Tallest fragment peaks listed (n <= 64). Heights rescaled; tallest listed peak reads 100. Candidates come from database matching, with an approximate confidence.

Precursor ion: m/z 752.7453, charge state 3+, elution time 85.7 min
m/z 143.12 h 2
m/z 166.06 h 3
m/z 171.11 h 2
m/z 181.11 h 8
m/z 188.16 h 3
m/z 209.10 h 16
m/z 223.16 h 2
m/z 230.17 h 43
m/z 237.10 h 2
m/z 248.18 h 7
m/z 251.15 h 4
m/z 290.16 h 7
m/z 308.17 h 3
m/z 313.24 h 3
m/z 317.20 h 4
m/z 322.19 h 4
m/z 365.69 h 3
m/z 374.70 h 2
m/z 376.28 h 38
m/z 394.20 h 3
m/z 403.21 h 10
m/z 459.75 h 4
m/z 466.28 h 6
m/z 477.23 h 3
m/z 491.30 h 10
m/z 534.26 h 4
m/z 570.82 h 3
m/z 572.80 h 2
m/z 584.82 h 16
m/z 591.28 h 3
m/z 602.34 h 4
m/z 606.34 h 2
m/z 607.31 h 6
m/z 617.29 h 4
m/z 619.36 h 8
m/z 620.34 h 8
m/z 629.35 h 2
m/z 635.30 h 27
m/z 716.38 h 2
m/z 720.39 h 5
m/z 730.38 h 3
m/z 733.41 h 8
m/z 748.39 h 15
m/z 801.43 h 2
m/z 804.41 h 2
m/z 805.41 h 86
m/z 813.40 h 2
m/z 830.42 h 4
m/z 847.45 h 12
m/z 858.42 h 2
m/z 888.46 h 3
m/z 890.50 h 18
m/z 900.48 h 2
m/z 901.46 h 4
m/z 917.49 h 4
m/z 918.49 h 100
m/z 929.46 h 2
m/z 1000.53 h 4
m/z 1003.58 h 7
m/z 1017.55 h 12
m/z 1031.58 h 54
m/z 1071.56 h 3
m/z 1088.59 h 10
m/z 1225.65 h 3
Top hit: (tmt)-SC(cam)GTIGLIHAVANNQDK(tmt)
Estimated confidence: 0.99
Modifications: a TMT 6/10/11-plex tag on the N-terminus, carbamidomethylation on C2 and a TMT 6/10/11-plex tag on K17 | Formula: C90[13C]8H164N26[15N]2O30S | Calculated monoisotopic mass: 2255.2098 Da | Bond coverage: 16 of 16 | Species: Mus musculus | Neutral mass: 2255.214 Da | Cleavage: one end was not made by the enzyme | Stretches of unproven order: none
Fragment matches:
mz,ion
143.12,IG-CO internal
171.11,IG internal
181.11,HA-CO internal
209.10,HA internal
223.16,IH-CO internal
230.17,intact tag
251.15,IH internal
308.17,HAV internal
317.20,b1
322.19,IHA internal
376.28,y1
459.75,y6++
477.23,b2
491.30,y2
534.26,b3
584.82,b9++
602.34,y3-NH3
607.31,a4
617.29,b4-H2O
619.36,y3
620.34,b10++
635.30,b4
716.38,y4-NH3
720.39,a5
730.38,b5-H2O
733.41,y4
748.39,b5
805.41,b6
830.42,y5-NH3
847.45,y5
890.50,y15++
900.48,b7-H2O
901.46,y6-NH3
918.49,b7
1000.53,y7-NH3
1003.58,a8
1017.55,y7
1031.58,b8
1071.56,y8-NH3
1088.59,y8
1225.65,y9

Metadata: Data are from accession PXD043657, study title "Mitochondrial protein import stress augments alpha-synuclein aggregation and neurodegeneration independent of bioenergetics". Derived from Mus musculus. The sample: material: spinal cord, Triton X-100 insoluble fraction; extract: 0.5% Triton X-100 insoluble fraction. The digest was prepared with trypsin. Recorded on Orbitrap Fusion Lumos.